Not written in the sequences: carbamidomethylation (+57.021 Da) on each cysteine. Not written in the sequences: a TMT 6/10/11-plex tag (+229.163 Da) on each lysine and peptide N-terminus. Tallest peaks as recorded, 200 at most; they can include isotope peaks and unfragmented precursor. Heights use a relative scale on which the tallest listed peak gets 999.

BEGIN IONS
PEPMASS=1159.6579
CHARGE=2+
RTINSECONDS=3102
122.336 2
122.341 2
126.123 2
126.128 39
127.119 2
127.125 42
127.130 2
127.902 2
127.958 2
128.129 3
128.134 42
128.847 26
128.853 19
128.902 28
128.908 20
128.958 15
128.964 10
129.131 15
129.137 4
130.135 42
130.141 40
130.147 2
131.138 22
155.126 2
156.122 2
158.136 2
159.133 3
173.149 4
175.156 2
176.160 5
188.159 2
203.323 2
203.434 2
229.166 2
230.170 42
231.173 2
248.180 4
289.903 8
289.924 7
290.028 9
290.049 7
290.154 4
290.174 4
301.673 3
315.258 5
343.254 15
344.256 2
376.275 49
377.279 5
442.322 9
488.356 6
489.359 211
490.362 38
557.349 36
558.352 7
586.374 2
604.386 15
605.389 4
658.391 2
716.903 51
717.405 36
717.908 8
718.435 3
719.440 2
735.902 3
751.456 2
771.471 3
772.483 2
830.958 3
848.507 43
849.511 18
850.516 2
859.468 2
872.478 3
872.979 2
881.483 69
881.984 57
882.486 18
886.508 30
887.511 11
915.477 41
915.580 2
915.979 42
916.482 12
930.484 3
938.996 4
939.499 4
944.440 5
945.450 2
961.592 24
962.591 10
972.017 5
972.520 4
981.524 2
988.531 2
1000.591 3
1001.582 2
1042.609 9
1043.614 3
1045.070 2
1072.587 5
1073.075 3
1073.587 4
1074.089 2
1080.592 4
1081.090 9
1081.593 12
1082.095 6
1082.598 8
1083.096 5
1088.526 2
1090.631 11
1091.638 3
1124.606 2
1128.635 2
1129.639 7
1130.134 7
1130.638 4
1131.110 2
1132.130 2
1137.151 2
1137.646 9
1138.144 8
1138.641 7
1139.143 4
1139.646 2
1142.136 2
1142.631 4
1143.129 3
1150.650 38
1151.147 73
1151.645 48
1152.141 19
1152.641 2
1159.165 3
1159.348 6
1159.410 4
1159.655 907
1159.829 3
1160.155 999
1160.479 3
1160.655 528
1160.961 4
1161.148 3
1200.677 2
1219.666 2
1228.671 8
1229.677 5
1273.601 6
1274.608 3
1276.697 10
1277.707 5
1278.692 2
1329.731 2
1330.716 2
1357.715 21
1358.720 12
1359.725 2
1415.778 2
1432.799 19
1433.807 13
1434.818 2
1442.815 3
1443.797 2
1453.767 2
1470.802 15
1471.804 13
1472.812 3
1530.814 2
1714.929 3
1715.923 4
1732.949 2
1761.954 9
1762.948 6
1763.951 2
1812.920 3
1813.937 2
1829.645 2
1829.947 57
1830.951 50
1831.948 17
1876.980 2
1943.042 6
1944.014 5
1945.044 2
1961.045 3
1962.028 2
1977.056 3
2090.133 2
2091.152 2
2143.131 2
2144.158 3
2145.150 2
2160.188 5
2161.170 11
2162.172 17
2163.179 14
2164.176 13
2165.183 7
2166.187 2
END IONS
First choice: LVDTLDRGEELPFDLK [almost certain]
Modifications: only the fixed ones
Elemental formula: C99[13C]8H174N22[15N]2O32
Error: +3.3 ppm
Backbone bonds with an ion: 14 of 15
Protein match: Fe-S-containing hydro-lyase (DQK91_19505, A0A6P1ZCN0)
Protein positions: 41-56
Species: Oceanidesulfovibrio marinus
Observed mass: 2317.301 Da
Residues whose order the peaks leave open: L5-D6
Annotated peaks: 126.123 -> reporter, 126.128 -> reporter, 127.119 -> reporter, 127.125 -> reporter, 127.130 -> reporter, 128.129 -> reporter, 128.134 -> reporter, 129.131 -> reporter, 129.137 -> reporter, 130.135 -> reporter, 130.141 -> reporter, 130.147 -> reporter, 131.138 -> reporter, 230.170 -> tag ion, 231.173 -> tag ion M+1, 315.258 -> a1+, 343.254 -> b1+, 344.256 -> b1+ M+1, 376.275 -> y1+, 377.279 -> y1+ M+1, 442.322 -> b2+, 489.359 -> y2+, 490.362 -> y2+ M+1, 557.349 -> b3+, 558.352 -> b3+ M+1, 586.374 -> y3-H2O+, 604.386 -> y3+, 605.389 -> y3+ M+1, 658.391 -> b4+, 716.903 -> y10++, 717.405 -> y10++ M+1, 717.908 -> y10++ M+2, 735.902 -> b11++, 751.456 -> y4+, 830.958 -> y12++, 848.507 -> y5+, 849.511 -> y5+ M+1, 850.516 -> y5+ M+2, 872.478 -> y13-H2O++, 872.979 -> y13-H2O++ M+1, 881.483 -> y13++, 881.984 -> y13++ M+1, 882.486 -> y13++ M+2, 886.508 -> b6+, 887.511 -> b6+ M+1, 915.477 -> b14++, 915.979 -> b14++ M+1, 916.482 -> b14++ M+2, 930.484 -> y14-NH3++, 938.996 -> y14++, 939.499 -> y14++ M+1, 961.592 -> y6+, 962.591 -> y6+ M+1, 972.017 -> b15++, 972.520 -> b15++ M+1, 988.531 -> y15++, 1042.609 -> b7+, 1043.614 -> b7+ M+1, 1090.631 -> y7+, 1091.638 -> y7+ M+1, 1150.650 -> prec-H2O++, 1151.147 -> prec-NH3++, 1151.645 -> prec-NH3++ M+1, 1152.141 -> prec-NH3++ M+2, 1152.641 -> prec-NH3++ M+3, 1159.655 -> prec++, 1160.155 -> prec++ M+1, 1160.655 -> prec++ M+2, 1161.148 -> prec++ M+3, 1200.677 -> a9+, 1219.666 -> y8+, 1228.671 -> b9+, 1229.677 -> b9+ M+1, 1276.697 -> y9+, 1277.707 -> y9+ M+1, 1357.715 -> b10+, 1358.720 -> b10+ M+1, 1359.725 -> b10+ M+2, 1415.778 -> y10-NH3+, 1432.799 -> y10+, 1433.807 -> y10+ M+1, 1434.818 -> y10+ M+2, 1453.767 -> b11-NH3+, 1470.802 -> b11+, 1471.804 -> b11+ M+1, 1472.812 -> b11+ M+2, 1714.929 -> b13+, 1715.923 -> b13+ M+1, 1761.954 -> y13+, 1762.948 -> y13+ M+1, 1763.951 -> y13+ M+2, 1812.920 -> b14-NH3+, 1813.937 -> b14-NH3+ M+1, 1829.947 -> b14+, 1830.951 -> b14+ M+1, 1831.948 -> b14+ M+2, 1876.980 -> y14+, 1943.042 -> b15+

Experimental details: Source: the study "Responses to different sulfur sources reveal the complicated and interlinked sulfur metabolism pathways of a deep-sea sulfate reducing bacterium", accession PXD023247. The sample analysed here came from Oceanidesulfovibrio marinus. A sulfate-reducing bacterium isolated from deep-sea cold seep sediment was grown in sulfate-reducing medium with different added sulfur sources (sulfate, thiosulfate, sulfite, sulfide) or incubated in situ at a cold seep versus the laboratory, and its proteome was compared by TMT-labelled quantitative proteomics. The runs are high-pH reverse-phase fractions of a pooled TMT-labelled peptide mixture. Sample conditions: run type: fraction series; strain: CS1; material: cells. Enzymatic digestion was performed using trypsin. Note that the data were acquired on Q Exactive Plus with HCD fragmentation.